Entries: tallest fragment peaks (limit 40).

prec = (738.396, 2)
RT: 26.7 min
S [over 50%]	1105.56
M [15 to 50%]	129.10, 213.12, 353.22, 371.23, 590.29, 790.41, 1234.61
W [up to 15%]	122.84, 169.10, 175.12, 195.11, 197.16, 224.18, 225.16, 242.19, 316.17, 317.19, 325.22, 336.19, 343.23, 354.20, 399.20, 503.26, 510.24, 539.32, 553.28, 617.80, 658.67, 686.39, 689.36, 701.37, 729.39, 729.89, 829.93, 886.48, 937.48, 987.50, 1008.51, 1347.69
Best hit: KLEPAFTVSGEAAR [high]
Modified residues: none | Theoretical neutral mass: 1474.7780 Da | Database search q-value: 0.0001 | Protein: Catalase (PSYICH_LOCUS2330, A0A9P0CCJ7) | Location: 414-427 | Protein's organism: Psylliodes chrysocephalus | Measured neutral mass: 1474.777 Da | Order not fixed by the main ion series: G10-E11
Peak identities: 169.10 (internal PA), 175.12 (y1), 224.18 (b2-H2O), 225.16 (b2-NH3), 242.19 (b2), 316.17 (internal PAF), 317.19 (y3), 343.23 (a3), 353.22 (b3-H2O), 354.20 (b3-NH3), 371.23 (b3), 503.26 (y5), 539.32 (b5), 553.28 (y11++), 590.29 (y6), 617.80 (y12++), 686.39 (b6), 689.36 (y7), 729.39 (precursor-H2O++), 729.89 (precursor-NH3++), 790.41 (y8), 937.48 (y9), 1008.51 (y10), 1105.56 (y11), 1234.61 (y12), 1347.69 (y13)

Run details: This one is from Psylliodes chrysocephalus. Sample conditions: material: whole body, adult females (pool of 4). Digested with trypsin. Instrument used: Q Exactive. Fragmentation used: HCD.